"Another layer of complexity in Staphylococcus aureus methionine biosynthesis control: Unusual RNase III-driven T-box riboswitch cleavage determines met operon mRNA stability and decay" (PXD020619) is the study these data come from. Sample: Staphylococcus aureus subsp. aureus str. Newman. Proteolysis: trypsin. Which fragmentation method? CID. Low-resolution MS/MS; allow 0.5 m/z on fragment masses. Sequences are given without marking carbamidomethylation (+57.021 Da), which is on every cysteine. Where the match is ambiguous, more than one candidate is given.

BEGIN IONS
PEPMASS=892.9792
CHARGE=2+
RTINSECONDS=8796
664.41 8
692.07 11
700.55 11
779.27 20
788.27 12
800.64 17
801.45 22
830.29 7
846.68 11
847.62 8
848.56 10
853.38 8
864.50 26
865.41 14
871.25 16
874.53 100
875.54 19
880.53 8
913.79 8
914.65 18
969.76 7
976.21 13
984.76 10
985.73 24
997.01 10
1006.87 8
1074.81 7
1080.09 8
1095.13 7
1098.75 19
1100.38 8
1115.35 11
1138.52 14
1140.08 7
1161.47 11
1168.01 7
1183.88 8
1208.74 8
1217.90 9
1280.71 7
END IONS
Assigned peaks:
ion	m/z
y(6)	700.55
b(7)	800.64
y(7)	801.45
y(8)	914.65
b(9)	984.76
y(9)	985.73
y(10)	1098.75
Possible identities:
1) EDLTDLLAITDTVISR(+10.01) | probable
Theoretical neutral mass: 1783.9443 Da | Error: -0.2 ppm | Cleavages seen: 5 of 15 | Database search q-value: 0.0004 | From protein: UDP-N-acetylglucosamine--N-acetylmuramyl-(pentapeptide) pyrophosphoryl-undecaprenol N-acetylglucosamine transferase (murG, A6QGX0) | Protein positions: 245-260 | Measured neutral mass: 1783.944 Da | Order taken from the database: E1-L6, D11-R16